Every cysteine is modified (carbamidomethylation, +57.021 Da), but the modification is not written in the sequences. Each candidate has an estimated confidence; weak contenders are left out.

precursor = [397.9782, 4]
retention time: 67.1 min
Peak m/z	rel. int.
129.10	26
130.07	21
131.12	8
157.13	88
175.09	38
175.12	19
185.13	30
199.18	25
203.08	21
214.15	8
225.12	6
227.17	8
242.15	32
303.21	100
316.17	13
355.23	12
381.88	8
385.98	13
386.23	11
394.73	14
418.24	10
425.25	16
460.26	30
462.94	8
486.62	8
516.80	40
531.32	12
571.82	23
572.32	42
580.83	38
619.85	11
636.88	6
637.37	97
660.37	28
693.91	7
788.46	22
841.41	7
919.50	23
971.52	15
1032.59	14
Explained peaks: 157.13 [int AI-CO], 175.09 [a2+], 175.12 [y1+], 185.13 [int AI], 199.18 [int IL-CO], 203.08 [b2+], 214.15 [int LQ-CO], 227.17 [int IL], 242.15 [int LQ], 303.21 [y2+], 316.17 [b3+], 355.23 [int ILQ], 386.23 [y6-NH3++], 394.73 [y6++], 418.24 [y3+], 425.25 [y10+++], 460.26 [y7++], 462.94 [y11+++], 486.62 [y12+++], 516.80 [y8++], 531.32 [y4+], 571.82 [y9-H2O++], 572.32 [y9-NH3++], 580.83 [y9++], 637.37 [y10++], 660.37 [y5+], 693.91 [y11++], 788.46 [y6+], 919.50 [y7+], 1032.59 [y8+]
Assignment: MAILQIMKELN(deam)KR, 99%
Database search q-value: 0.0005; Protein match: Transcription intermediary factor 1-beta (TRIM28, Q13263); Species: Homo sapiens; Residues whose order the peaks leave open: none

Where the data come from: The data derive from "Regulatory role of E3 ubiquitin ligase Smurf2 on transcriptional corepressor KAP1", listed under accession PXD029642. The sample material stems from Homo sapiens. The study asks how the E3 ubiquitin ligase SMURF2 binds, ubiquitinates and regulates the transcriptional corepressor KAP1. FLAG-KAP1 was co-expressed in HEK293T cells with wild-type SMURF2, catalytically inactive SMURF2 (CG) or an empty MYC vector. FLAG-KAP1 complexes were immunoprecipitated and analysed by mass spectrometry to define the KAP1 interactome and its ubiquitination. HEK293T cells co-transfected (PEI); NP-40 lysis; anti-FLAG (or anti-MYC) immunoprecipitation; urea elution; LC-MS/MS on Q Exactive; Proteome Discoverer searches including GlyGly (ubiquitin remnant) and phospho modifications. Recorded for this sample: strain: HEK293T; material: cells; genotype: FLAG-KAP1 overexpression. Protein digestion was performed with trypsin. MS/MS on Q Exactive, fragmentation by HCD.